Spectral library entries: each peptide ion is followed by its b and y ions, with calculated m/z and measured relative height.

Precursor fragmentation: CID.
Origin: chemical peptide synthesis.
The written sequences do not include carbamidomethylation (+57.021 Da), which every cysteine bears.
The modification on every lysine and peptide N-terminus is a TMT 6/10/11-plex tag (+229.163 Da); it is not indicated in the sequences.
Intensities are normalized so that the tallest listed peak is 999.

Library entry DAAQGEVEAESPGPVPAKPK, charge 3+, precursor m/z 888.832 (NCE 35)
```text
345.197 50 (b1)
376.276 40 (y1)
416.234 80 (b2)
451.315 30 (y4^2)
473.328 350 (y2)
487.271 90 (b3)
499.842 689 (y5^2)
549.376 10 (y6^2)
597.902 140 (y7^2)
615.330 180 (b4)
626.413 80 (y8^2)
672.351 60 (b5)
674.939 909 (y9^2)
718.456 330 (y10^2)
782.977 60 (y11^2)
801.394 430 (b6)
818.495 90 (y12^2)
830.586 80 (y3)
900.462 200 (b7)
901.624 110 (y4)
932.551 70 (y14^2)
998.676 999 (y5)
1025.583 70 (y16^2)
1029.505 290 (b8)
1089.612 30 (y17^2)
1096.584 390 (b18^2)
1097.745 100 (y6)
1100.542 180 (b9)
1125.131 30 (y18^2)
1160.649 30 (y19^2)
1194.797 160 (y7)
1229.585 350 (b10)
1251.819 110 (y8)
1316.617 519 (b11)
1348.872 280 (y9)
1435.904 40 (y10)
1470.691 60 (b13)
1564.946 10 (y11)
1666.812 80 (b15)
```

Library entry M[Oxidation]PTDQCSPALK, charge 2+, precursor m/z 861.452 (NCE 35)
```text
376.276 275 (y1)
377.206 265 (b1)
489.360 112 (y2)
560.397 10 (y3)
575.306 31 (b3)
624.826 31 (y9^2)
657.450 377 (y4)
673.353 265 (y10^2)
690.333 571 (b4)
744.482 173 (y5)
818.392 41 (b5)
904.512 133 (y6)
978.422 31 (b6)
1032.571 999 (y7)
1065.454 102 (b7)
1147.598 51 (y8)
1233.544 20 (b9)
1248.646 31 (y9)
1345.698 785 (y10)
1346.628 489 (b10)
```

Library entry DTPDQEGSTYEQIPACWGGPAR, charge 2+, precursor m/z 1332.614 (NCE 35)
```text
446.245 60 (b2)
457.252 30 (y5)
643.331 50 (y6)
658.325 320 (b4)
752.854 20 (y13^2)
786.383 80 (b5)
803.362 50 (y7)
846.894 10 (y15^2)
874.399 80 (y8)
875.404 20 (y16^2)
915.426 120 (b6)
971.452 999 (y9)
972.447 360 (b7)
1003.955 10 (y18^2)
1059.479 60 (b8)
1061.468 20 (y19^2)
1084.536 210 (y10)
1109.995 20 (y20^2)
1160.527 90 (b9)
1212.594 160 (y11)
1341.637 60 (y12)
1452.633 100 (b11)
1504.700 80 (y13)
1580.691 250 (b12)
1605.748 50 (y14)
1692.780 40 (y15)
1693.775 350 (b13)
1749.801 190 (y16)
1790.828 30 (b14)
1861.865 40 (b15)
1878.844 50 (y17)
```

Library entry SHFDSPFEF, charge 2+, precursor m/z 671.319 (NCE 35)
```text
295.129 10 (y2)
402.198 30 (b5^2)
442.197 70 (y3)
450.724 80 (b6^2)
454.261 70 (b2)
524.258 390 (b7^2)
539.250 130 (y4)
588.780 999 (b8^2)
601.330 40 (b3)
626.282 50 (y5)
716.357 120 (b4)
803.389 270 (b5)
1047.510 70 (b7)
```

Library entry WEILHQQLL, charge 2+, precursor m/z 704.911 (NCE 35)
```text
373.245 10 (y3)
454.763 60 (b5^2)
501.303 20 (y4)
518.792 250 (b6^2)
545.292 60 (b2)
582.822 999 (b7^2)
638.362 200 (y5)
639.364 979 (b8^2)
658.376 70 (b3)
751.446 20 (y6)
771.460 200 (b4)
864.530 30 (y7)
908.519 240 (b5)
1036.578 130 (b6)
```